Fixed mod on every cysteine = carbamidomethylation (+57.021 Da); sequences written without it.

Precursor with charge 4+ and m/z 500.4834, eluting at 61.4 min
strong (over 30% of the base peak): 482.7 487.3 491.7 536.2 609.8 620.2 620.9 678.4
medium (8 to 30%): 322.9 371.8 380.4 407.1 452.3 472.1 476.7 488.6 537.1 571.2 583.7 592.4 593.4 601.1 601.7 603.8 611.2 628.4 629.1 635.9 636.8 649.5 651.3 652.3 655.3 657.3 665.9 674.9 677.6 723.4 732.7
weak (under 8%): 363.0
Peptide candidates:
#1 DGDKN(deam)NDGRIDFDEFLK (weak)
#2 DGDKNN(deam)DGRIDFDEFLK (very weak)
#3 DGDKNNDGR(cit)IDFDEFLK (very weak)
The peaks do not settle the modification site.
Precursor neutral mass: 1997.904 Da
Fragment annotation (best match):
- b10+++, 363.0
- y3, 407.1
- b9++, 487.3
- y4, 536.2
- y4 isotope, 537.1
- y15+++, 609.8
- y10++, 620.2
- y5, 651.3
- y5 isotope, 652.3
- b12++, 674.9

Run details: For digestion, trypsin was used. Which fragmentation method? CID. Fragment masses are of low resolution, good to about 0.5 m/z.